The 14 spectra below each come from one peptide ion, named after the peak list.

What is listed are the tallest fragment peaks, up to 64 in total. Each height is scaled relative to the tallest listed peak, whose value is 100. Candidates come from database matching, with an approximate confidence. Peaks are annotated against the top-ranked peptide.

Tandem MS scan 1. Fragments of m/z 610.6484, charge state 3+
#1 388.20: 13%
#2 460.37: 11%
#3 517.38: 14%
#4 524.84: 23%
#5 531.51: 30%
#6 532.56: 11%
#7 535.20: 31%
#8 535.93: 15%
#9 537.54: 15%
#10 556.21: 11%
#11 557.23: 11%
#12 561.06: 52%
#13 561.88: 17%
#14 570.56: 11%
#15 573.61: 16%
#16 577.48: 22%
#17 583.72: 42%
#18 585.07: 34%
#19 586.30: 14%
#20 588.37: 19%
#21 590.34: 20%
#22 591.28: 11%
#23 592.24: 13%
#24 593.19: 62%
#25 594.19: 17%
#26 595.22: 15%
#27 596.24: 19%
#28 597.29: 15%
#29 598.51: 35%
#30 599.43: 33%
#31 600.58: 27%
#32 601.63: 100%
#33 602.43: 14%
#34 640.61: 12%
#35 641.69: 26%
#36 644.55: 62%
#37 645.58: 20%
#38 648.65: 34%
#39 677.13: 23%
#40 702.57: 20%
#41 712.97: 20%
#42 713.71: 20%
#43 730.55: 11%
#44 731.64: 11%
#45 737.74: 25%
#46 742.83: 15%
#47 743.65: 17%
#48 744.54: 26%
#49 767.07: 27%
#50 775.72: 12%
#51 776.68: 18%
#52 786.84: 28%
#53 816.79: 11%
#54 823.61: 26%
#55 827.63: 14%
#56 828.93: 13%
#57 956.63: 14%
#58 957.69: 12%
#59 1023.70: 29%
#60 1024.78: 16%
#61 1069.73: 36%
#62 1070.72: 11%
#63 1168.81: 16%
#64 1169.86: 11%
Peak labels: 460.37 is y4 | 531.51 is y5 | 644.55 is y6 | 743.65 is y7 | 648.65 is y12++ | 712.97 is y13++ | 786.84 is y14++ | 742.83 is b13++ | 388.20 is b3-H2O | 588.37 is b5-H2O | 585.07 is b10-H2O++ | 535.20 is b4 or y10++ | 532.56 is y5 iso1 | 645.58 is y6 iso1
Plausible peptides:
1) EEM[Oxidation]EARPDLVLALAEK (0.99)
Intensity explained: 24%

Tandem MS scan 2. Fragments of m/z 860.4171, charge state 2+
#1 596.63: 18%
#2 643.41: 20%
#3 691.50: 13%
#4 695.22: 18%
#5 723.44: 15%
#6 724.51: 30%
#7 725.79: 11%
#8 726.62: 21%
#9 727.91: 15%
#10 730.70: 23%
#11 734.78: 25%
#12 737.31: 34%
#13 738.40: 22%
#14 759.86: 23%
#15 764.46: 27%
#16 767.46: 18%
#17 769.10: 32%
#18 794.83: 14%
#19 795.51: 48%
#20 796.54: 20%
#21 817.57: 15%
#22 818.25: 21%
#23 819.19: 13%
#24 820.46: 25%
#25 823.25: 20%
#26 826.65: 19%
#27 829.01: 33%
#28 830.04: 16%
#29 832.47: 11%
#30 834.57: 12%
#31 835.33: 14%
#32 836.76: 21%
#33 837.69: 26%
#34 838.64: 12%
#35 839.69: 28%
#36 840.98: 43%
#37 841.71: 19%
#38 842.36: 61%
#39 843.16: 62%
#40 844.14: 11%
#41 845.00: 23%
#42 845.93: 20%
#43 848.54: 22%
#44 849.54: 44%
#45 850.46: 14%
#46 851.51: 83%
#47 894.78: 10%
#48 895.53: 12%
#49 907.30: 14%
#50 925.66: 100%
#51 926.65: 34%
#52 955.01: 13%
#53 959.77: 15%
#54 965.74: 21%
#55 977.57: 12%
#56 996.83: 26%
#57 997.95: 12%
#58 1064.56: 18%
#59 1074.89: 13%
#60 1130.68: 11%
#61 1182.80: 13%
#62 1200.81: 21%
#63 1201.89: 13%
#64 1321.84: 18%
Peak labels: 724.51 is y7 | 795.51 is y8 | 965.74 is y10 | 1321.84 is y14 | 826.65 is b9 | 925.66 is b10 | 851.51 is parent-H2O++ | 796.54 is y8 iso1 | 926.65 is b10 iso1
Plausible peptides:
1) AEVVGGEIAVAQAQGM[Oxidation]SS (0.90)
Intensity explained: 25%

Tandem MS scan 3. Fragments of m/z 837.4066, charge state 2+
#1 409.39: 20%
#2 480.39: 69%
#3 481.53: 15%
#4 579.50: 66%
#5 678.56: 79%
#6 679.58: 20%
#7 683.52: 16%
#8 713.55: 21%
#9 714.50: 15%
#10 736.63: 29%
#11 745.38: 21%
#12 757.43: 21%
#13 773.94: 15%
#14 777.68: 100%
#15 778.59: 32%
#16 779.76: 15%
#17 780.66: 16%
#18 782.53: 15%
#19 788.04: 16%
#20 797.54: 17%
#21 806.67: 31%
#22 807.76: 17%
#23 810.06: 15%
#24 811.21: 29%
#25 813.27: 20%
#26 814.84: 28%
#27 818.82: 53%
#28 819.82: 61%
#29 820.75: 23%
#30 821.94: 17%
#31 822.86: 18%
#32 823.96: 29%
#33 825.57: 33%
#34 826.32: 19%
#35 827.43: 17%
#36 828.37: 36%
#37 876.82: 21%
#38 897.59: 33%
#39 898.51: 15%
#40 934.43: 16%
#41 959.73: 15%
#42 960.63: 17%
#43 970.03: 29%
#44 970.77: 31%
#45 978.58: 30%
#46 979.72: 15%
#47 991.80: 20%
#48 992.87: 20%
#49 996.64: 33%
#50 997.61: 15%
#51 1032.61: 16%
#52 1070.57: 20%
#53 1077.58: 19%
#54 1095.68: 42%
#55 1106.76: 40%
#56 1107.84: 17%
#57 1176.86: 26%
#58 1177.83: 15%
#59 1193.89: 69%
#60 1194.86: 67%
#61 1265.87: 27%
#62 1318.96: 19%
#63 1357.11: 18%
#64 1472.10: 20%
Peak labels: 409.39 is y3 | 480.39 is y4 | 579.50 is y5 | 678.56 is y6 | 777.68 is y7 | 876.82 is y8 | 991.80 is y9 | 1106.76 is y10 | 1193.89 is y11 | 736.63 is y13++ | 683.52 is b6 | 897.59 is b8 | 996.64 is b9 | 1095.68 is b10 | 1265.87 is b12 | 978.58 is b9-H2O | 1077.58 is b10-H2O | 828.37 is parent-H2O++ | 679.58 is y6 iso1 | 778.59 is y7 iso1 | 898.51 is b8 iso1 | 979.72 is b9-H2O iso1 | 997.61 is b9 iso1 | 1107.84 is y10 iso1
Plausible peptides:
1) TTDYSDDVVVVAAYR (0.99)
Intensity explained: 48%

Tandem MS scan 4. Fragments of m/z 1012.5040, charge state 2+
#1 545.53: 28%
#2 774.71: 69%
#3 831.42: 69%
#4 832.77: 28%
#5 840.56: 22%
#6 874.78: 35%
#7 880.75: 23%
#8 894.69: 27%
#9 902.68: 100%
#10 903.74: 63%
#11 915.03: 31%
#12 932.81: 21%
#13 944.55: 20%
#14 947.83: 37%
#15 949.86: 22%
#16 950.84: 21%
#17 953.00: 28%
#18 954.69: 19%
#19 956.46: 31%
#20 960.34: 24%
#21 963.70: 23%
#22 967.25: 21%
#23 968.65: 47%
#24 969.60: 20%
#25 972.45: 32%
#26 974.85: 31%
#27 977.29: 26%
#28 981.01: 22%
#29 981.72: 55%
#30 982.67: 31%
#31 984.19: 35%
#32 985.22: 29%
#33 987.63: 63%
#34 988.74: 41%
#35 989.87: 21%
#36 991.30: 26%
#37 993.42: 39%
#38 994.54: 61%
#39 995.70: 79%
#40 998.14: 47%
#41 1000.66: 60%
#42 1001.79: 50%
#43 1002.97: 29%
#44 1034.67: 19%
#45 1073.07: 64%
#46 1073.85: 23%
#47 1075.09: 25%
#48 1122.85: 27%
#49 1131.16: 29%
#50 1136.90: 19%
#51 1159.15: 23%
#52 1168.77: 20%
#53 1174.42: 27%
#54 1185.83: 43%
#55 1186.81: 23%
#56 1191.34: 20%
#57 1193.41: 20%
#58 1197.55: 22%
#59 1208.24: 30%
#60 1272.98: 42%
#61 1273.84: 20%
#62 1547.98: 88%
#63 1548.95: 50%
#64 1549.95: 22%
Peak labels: 831.42 is y7 | 902.68 is y8 | 1073.07 is y10 | 1185.83 is y11 | 1272.98 is y12 | 1122.85 is b11 | 1168.77 is y11-NH3 | 903.74 is y8 iso1 | 1186.81 is y11 iso1 | 1273.84 is y12 iso1
Plausible peptides:
1) YVGSDETSLAVASNVEQVR (0.90)
Intensity explained: 21%

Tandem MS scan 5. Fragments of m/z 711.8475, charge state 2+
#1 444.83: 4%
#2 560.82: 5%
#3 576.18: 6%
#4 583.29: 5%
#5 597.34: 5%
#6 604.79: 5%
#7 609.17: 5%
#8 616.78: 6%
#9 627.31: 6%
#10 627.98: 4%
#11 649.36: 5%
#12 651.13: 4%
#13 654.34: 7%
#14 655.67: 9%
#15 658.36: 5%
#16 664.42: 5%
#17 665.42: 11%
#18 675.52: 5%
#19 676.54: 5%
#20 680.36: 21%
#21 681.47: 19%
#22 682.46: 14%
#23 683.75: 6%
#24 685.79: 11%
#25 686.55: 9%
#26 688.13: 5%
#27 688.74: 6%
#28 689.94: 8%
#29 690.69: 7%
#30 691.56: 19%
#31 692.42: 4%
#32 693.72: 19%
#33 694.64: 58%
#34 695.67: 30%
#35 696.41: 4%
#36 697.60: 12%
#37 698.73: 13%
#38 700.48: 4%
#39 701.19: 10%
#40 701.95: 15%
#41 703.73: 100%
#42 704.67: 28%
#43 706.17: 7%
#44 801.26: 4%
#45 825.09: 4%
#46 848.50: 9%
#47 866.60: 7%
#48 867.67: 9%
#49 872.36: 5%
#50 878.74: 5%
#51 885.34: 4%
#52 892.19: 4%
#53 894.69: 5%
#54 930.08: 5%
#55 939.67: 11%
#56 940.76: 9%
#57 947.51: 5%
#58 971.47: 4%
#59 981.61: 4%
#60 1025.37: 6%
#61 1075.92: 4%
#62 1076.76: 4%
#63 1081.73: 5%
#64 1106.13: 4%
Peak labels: 866.60 is y8 | 848.50 is b9 | 947.51 is b10
Plausible peptides:
1) ATLEAAM[Oxidation]GSVQSNK (0.90)
Intensity explained: 3%

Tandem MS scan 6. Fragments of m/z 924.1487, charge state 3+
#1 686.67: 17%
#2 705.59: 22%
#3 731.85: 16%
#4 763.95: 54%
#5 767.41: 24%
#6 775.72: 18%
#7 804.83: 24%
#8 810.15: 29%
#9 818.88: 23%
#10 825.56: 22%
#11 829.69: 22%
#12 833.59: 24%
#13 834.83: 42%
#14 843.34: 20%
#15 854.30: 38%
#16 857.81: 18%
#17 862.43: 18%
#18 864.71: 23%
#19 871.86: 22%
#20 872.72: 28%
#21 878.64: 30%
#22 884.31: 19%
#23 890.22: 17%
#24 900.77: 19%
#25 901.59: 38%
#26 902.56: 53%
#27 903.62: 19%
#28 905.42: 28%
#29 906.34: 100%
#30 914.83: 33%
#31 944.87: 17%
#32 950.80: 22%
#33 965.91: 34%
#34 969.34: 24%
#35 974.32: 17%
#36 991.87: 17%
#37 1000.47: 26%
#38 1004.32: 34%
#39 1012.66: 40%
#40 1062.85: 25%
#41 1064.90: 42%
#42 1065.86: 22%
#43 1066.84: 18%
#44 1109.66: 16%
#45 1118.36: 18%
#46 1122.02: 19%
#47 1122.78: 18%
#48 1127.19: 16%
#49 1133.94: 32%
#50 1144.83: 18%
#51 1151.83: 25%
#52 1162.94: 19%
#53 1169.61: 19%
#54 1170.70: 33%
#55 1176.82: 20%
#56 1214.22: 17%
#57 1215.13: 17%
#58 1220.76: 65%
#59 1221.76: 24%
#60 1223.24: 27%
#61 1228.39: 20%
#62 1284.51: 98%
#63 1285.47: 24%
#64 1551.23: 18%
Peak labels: 705.59 is y7 | 834.83 is y8 | 1064.90 is y10 | 1220.76 is y12 | 965.91 is b10 | 1151.83 is b12 | 1551.23 is b16 | 804.83 is b17++ | 854.30 is b18++ | 969.34 is b20++ | 1284.51 is b26++ | 1133.94 is b12-H2O | 767.41 is b16-H2O++ | 1065.86 is y10 iso1 | 1221.76 is y12 iso1
Plausible peptides:
1) ILVPGGTNNVSVGQTIGVMVEDASDIGK (0.90)
Intensity explained: 30%; Protein's organism: Selaginella moellendorffii

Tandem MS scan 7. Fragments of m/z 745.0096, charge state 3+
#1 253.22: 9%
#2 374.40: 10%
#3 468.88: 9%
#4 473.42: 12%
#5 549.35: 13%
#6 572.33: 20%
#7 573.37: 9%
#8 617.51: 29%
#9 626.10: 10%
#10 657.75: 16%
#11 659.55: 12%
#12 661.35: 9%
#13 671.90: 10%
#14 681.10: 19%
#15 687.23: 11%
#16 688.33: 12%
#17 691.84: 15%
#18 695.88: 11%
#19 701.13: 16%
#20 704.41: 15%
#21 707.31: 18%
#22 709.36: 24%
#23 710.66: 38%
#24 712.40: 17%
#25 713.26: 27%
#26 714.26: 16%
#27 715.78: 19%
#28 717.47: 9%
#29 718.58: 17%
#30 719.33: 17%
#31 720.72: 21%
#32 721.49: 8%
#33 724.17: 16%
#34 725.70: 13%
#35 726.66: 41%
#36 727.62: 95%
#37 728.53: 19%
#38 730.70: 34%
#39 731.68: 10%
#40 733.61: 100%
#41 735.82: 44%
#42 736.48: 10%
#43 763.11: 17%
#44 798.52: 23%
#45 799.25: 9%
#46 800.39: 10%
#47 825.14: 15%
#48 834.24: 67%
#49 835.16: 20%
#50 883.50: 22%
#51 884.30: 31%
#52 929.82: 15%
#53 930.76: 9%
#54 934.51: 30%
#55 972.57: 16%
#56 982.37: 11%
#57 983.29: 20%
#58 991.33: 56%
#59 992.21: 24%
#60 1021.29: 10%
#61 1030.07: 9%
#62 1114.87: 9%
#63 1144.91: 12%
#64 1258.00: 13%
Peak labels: 617.51 is y5 | 730.70 is y6 | 763.11 is y13++ | 798.52 is y14++ | 834.24 is y15++ | 883.50 is y16++ | 991.33 is y18++ | 661.35 is y18+++ | 253.22 is b2 | 709.36 is b7 | 572.33 is b16+++ | 972.57 is b18++ | 1030.07 is b19++ | 1021.29 is b19-H2O++ | 712.40 is y12++ or y6-H2O | 731.68 is y6 iso1
Plausible peptides:
1) DHNTVAATPTEDHNIPTEDR (0.99)
Intensity explained: 28%; Protein's organism: Selaginella moellendorffii

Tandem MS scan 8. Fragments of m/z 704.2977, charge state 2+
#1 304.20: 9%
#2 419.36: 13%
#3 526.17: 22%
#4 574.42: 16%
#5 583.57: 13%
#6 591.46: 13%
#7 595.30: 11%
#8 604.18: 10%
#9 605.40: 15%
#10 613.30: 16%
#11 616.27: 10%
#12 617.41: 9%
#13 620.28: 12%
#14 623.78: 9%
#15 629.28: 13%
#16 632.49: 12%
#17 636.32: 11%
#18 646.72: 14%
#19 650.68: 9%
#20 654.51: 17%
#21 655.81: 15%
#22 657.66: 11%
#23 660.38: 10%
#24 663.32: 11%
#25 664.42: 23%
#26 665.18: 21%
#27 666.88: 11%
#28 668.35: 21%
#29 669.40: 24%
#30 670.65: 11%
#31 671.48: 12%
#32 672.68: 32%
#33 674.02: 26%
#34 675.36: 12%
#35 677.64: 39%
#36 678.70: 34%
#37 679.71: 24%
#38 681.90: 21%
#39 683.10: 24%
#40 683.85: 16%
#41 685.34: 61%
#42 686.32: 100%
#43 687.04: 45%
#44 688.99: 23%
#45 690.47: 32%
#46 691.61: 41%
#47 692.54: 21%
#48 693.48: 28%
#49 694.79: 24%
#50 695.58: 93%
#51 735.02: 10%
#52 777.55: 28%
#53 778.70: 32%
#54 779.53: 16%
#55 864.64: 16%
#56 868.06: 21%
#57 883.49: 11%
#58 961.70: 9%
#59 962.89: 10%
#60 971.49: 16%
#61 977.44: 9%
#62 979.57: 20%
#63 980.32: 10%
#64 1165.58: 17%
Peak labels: 304.20 is y2 | 419.36 is y3 | 690.47 is y6 | 979.57 is y9 | 1165.58 is y11 | 616.27 is y5-NH3 | 526.17 is b5-H2O | 613.30 is b6-H2O | 971.49 is b10-H2O | 695.58 is parent-H2O++
Plausible peptides:
1) EIDADSSGDVDER (0.99)
Intensity explained: 18%; Protein's organism: Selaginella moellendorffii

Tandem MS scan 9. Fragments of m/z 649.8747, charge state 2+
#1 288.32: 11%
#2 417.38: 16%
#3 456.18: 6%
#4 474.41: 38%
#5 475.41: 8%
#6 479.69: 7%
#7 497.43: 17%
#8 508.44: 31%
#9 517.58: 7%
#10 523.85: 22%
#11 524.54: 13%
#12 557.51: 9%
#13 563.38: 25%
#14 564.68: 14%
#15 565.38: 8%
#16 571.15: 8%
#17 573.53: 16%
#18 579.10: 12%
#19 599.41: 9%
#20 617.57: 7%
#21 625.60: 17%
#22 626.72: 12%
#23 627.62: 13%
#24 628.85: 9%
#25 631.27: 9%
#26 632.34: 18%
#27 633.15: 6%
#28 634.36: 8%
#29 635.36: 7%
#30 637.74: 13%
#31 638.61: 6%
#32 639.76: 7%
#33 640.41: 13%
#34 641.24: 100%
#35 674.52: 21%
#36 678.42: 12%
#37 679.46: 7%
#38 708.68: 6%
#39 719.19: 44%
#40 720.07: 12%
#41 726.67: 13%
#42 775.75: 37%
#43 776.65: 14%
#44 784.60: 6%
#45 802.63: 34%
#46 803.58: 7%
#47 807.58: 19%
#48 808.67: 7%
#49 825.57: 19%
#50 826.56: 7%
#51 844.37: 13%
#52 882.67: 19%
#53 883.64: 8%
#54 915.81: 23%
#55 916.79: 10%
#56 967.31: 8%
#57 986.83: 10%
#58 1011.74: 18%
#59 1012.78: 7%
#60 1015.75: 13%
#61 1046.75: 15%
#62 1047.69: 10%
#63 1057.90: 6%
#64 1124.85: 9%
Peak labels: 288.32 is y2 | 417.38 is y3 | 474.41 is y4 | 573.53 is y5 | 674.52 is y6 | 802.63 is y7 | 915.81 is y8 | 986.83 is y9 | 1057.90 is y10 | 579.10 is y11++ | 497.43 is b6 | 625.60 is b7 | 726.67 is b8 | 825.57 is b9 | 882.67 is b10 | 1011.74 is b11 | 1124.85 is b12 | 784.60 is y7-H2O | 708.68 is b8-H2O | 807.58 is b9-H2O | 641.24 is parent-H2O++ | 475.41 is y4 iso1 | 803.58 is y7 iso1 | 826.56 is b9 iso1 | 883.64 is b10 iso1 | 916.79 is y8 iso1 | 1012.78 is b11 iso1
Plausible peptides:
1) AAVAALQTVGELR (0.99)
Intensity explained: 50%

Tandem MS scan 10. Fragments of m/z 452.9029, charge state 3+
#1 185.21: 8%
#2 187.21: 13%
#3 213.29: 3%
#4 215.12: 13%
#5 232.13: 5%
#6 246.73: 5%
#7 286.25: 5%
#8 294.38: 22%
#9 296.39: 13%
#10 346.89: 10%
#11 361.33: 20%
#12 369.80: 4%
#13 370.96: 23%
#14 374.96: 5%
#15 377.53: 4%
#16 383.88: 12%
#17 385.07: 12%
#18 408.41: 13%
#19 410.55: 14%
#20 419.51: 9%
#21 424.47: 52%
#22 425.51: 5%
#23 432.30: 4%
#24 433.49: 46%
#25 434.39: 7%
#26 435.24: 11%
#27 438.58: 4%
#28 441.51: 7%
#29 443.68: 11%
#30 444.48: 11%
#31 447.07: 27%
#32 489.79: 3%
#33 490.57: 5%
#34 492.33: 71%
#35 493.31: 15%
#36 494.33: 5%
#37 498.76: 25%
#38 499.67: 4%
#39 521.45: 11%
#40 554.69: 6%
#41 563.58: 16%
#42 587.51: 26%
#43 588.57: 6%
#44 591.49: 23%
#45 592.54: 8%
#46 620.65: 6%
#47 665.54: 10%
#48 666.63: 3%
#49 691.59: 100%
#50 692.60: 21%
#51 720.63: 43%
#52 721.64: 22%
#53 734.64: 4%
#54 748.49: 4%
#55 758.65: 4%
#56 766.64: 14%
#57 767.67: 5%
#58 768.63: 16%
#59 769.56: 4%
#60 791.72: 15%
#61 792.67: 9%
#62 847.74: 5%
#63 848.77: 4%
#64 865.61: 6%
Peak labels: 361.33 is y3 | 492.33 is y4 | 591.49 is y5 | 296.39 is y5++ | 346.89 is y6++ | 665.54 is b6 | 766.64 is b7 | 383.88 is b7++ | 865.61 is b8 | 433.49 is b8++ | 563.58 is b10++ | 185.21 is b2-H2O | 424.47 is b8-H2O++ | 447.07 is parent-H2O+++ | 493.31 is y4 iso1 | 592.54 is y5 iso1 | 666.63 is b6 iso1 | 767.67 is b7 iso1
Plausible peptides:
1) DSHVLLTVMEGR (0.90)
Intensity explained: 39%

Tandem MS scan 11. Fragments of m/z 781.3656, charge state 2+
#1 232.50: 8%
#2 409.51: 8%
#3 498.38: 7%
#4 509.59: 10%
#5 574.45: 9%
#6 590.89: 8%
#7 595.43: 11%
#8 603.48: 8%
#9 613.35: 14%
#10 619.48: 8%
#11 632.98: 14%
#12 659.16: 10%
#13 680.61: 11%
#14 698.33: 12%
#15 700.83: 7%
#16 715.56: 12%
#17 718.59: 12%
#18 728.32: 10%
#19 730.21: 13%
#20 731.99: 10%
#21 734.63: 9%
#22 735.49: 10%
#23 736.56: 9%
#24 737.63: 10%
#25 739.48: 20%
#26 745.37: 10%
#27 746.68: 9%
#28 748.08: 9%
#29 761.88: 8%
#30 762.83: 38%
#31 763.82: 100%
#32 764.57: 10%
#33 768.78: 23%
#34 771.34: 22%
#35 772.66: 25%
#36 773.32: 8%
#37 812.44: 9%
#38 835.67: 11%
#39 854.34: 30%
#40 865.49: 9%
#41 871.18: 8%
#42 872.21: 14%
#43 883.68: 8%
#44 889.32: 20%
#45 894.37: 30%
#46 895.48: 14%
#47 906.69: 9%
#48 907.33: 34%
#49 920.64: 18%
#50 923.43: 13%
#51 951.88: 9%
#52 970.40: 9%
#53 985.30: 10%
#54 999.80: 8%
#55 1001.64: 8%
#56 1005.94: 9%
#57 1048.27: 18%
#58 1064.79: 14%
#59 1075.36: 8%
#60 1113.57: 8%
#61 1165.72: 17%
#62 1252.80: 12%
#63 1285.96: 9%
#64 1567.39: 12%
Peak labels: 1064.79 is y8 | 1165.72 is y9 | 632.98 is y10++ | 498.38 is b4 | 613.35 is b5 | 1252.80 is b10 | 595.43 is b5-H2O | 772.66 is parent-H2O++
Plausible peptides:
1) [Gln->pyro-Glu]-QWVTDYTDIFYK (0.90)
Intensity explained: 13%

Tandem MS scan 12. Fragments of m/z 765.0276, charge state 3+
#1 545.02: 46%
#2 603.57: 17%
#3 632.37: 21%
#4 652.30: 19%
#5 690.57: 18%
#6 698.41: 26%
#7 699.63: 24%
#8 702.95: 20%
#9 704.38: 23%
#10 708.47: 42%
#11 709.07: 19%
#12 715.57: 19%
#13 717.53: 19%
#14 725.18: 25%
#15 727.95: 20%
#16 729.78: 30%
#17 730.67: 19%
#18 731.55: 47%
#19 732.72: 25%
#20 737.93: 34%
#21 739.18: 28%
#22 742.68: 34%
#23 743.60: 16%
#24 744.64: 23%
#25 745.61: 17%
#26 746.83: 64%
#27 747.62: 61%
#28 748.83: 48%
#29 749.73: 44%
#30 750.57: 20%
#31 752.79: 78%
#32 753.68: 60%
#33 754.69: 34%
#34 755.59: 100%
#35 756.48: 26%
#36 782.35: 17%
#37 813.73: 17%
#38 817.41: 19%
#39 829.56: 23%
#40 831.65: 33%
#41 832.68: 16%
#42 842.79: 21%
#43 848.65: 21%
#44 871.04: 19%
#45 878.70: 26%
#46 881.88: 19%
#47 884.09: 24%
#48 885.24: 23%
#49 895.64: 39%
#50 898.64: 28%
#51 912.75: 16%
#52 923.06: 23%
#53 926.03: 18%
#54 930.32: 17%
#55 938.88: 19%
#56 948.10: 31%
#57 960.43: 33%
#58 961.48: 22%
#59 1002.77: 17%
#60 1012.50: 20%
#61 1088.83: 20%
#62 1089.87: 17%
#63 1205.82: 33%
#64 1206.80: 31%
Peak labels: 632.37 is y5 | 731.55 is y6 | 878.70 is y7 | 1088.83 is y9 | 545.02 is y9++ | 1205.82 is b11 | 603.57 is b11++ | 708.47 is b13++ | 782.35 is b14++ | 831.65 is b15++ | 1002.77 is b18++ | 732.72 is y6 iso1 | 1206.80 is b11 iso1
Plausible peptides:
1) NSDVVHMTSYAPLFVNNNDR (0.90)
Intensity explained: 21%

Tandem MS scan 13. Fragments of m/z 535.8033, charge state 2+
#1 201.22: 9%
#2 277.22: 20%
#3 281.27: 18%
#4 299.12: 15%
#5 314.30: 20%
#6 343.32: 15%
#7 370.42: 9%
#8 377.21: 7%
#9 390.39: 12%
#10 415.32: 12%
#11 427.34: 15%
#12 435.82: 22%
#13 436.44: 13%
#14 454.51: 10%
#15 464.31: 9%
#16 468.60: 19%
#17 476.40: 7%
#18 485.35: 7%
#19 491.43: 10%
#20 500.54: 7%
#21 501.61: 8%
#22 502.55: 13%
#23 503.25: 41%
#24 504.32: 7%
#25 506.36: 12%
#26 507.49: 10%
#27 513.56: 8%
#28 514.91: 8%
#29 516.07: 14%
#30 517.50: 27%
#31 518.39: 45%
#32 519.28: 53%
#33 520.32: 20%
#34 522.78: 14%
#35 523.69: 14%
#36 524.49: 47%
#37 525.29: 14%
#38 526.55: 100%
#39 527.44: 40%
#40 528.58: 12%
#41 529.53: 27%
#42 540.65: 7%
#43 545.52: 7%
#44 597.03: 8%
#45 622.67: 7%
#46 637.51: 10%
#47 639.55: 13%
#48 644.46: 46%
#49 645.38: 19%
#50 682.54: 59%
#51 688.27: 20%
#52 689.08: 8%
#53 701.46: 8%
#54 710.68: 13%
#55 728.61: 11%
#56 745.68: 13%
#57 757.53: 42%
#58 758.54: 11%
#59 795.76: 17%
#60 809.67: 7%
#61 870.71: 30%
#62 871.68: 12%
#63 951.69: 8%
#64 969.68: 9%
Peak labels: 343.32 is y3 | 529.53 is y4 | 644.46 is y5 | 757.53 is y6 | 870.71 is y7 | 435.82 is y7++ | 201.22 is b2 | 314.30 is b3 | 427.34 is b4 | 728.61 is b6 | 524.49 is b5-H2O | 526.55 is parent-H2O++ | 645.38 is y5 iso1 | 758.54 is y6 iso1 | 871.68 is y7 iso1
Plausible peptides:
1) SLLLDWPAR (0.99)
Intensity explained: 36%; Protein's organism: Selaginella moellendorffii

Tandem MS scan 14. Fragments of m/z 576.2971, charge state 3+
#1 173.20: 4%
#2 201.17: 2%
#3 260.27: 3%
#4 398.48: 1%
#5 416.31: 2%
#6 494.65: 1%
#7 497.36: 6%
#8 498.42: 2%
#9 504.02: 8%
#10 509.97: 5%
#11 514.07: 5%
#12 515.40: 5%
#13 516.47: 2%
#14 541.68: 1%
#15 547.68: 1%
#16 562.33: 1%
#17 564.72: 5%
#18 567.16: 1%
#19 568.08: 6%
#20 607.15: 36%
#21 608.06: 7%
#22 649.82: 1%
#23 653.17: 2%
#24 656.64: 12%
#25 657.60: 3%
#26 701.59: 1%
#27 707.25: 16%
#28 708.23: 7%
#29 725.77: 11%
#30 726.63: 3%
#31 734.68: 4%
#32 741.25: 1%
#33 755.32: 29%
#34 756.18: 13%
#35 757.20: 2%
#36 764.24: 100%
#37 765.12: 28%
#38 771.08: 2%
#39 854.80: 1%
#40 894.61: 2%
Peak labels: 260.27 is y2 | 514.07 is y9++ | 607.15 is y10++ | 656.64 is y11++ | 707.25 is y12++ | 764.24 is y13++ | 201.17 is b2 | 416.31 is b4 | 515.40 is b5 | 734.68 is b13++ | 497.36 is b5-H2O | 173.20 is a2 | 725.77 is b13-H2O++ or b13-NH3++ | 498.42 is b5-H2O iso1 | 516.47 is b5 iso1
Plausible peptides:
1) SLNTVWAQHLSDDLK (0.90)
Intensity explained: 62%

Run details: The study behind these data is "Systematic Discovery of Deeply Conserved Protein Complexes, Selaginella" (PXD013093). The sample was taken from Selaginella moellendorffii. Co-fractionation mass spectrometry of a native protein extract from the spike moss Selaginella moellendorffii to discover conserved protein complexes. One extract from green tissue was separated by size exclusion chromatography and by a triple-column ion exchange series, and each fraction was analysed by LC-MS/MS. Proteolysis was carried out with trypsin. Which instrument? Orbitrap Fusion Lumos. Fragment masses are of low resolution, good to about 0.5 m/z.